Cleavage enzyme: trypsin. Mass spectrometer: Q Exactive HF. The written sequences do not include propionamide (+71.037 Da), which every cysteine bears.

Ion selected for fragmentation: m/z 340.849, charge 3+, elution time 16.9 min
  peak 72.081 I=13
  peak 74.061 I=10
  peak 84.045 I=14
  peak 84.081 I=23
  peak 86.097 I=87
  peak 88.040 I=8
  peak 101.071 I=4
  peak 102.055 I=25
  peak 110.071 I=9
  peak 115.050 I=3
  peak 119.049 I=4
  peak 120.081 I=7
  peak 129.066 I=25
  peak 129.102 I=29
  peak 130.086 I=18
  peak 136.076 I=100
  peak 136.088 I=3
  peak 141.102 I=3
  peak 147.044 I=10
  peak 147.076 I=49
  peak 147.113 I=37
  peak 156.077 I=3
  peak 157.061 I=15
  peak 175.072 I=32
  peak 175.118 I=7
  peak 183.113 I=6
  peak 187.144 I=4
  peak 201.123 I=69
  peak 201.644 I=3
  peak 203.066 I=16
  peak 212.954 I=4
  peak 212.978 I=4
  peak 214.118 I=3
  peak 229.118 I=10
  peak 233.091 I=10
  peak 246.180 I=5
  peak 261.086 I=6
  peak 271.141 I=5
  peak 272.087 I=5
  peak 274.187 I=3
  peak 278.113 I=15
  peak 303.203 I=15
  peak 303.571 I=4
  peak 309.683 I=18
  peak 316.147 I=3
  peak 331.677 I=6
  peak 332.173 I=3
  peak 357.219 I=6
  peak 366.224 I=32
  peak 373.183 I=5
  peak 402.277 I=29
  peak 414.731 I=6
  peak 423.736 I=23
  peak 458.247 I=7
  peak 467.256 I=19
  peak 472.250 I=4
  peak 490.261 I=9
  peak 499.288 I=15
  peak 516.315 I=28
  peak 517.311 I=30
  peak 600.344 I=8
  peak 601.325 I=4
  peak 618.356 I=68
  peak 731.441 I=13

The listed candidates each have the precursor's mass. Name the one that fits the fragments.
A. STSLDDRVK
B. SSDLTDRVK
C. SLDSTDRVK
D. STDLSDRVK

SSDLTDRVK (B).

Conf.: almost certain, 99%
Annotated peaks: imm. L/I 86.097, internal DL-28 201.123, y5 618.356, a2 147.076, y1 147.113, y6^2+ 366.224, b2 175.072, y4 517.311, y1-18 129.102, y3 402.277, imm. K-17 84.081, y7^2+ 423.736, y8^2+ 467.256, y1-17 130.086, y5^2+ 309.683, internal SD 203.066, b2-18 157.061, imm. V 72.081, y6 731.441, y1^2+ 74.061, internal DL 229.118, y5-18 600.344, imm. D 88.040, y8-18^2+ 458.247, y6-18^2+ 357.219, y7-18^2+ 414.731, y2 246.180, b3-18 272.087, internal TDR 373.183, y5-17 601.325, internal TDRV 472.250, y3^2+ 201.644